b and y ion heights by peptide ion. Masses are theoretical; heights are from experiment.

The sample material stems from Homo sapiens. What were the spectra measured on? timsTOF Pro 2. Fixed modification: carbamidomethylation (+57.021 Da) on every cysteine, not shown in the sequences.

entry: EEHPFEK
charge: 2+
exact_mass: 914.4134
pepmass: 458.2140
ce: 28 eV
mz_array: [786.378,769.315,657.336,640.273,520.277,493.204,423.224,396.151,276.155,259.092]
intensity_array: [84,135,138,107,999,126,280,614,180,96]
assignment: ["y6","b6","y5","b5","y4","b4","y3","b3","y2","b2"]

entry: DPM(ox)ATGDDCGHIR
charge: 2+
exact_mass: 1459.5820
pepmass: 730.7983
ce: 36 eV
mz_array: [1101.474,929.389,757.341,704.256,642.314,589.229,532.207,431.159,425.262,360.122]
intensity_array: [151,333,166,469,726,409,348,999,620,999]
assignment: ["y10","y8","y6","b7","y5","b6","b5","b4","y3","b3"]

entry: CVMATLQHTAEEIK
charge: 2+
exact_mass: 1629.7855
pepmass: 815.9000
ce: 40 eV
mz_array: [1371.694,955.484,941.433,827.426,690.367,676.316,589.319,563.232,462.184,391.147,260.197]
intensity_array: [125,674,125,512,375,137,250,150,275,337,999]
assignment: ["y12","y8","b8","y7","y6","b6","y5","b5","b4","b3","y2"]